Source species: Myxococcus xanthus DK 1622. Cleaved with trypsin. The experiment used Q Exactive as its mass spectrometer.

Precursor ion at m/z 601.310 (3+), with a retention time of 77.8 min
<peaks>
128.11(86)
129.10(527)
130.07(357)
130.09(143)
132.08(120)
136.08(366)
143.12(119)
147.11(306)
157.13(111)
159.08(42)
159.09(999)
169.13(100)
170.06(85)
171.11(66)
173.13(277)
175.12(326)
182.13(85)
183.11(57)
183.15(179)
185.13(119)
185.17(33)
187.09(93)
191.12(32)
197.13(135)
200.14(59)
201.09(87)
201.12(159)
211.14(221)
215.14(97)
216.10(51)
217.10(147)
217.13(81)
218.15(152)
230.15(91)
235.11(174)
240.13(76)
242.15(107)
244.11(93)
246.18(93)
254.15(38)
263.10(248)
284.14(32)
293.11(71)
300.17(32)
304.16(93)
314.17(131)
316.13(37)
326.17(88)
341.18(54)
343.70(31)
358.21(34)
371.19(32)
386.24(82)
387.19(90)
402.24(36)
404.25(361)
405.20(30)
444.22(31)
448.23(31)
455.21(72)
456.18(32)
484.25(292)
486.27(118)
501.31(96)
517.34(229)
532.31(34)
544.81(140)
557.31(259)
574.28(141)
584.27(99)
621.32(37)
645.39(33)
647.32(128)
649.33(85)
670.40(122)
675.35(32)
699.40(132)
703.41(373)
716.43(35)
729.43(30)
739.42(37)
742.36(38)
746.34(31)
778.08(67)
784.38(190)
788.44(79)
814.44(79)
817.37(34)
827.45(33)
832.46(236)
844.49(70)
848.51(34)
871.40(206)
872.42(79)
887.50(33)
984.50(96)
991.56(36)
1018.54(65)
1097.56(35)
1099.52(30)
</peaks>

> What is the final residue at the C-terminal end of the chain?
That is lysine (K).

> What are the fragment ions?
147.11: y1
246.18: y2
404.25: y4
517.34: y5
703.41: y6
832.46: y7
1018.54: y8
201.12: b2
621.32: b5
129.10: y1-H2O
130.09: y1-NH3
386.24: y4-H2O
343.70: y6-NH3 2+
814.44: y7-H2O
647.32: y10-NH3 2+
183.11: b2-H2O
173.13: a2
456.18: internal YEY
584.27: internal KYEY
136.08: imm. Y
159.09: imm. W

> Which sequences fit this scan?
VTKYEYWEWLGTVK
How sure: high
Next best: none

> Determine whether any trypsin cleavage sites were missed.
The chain stayed uncut after K3, which makes 1.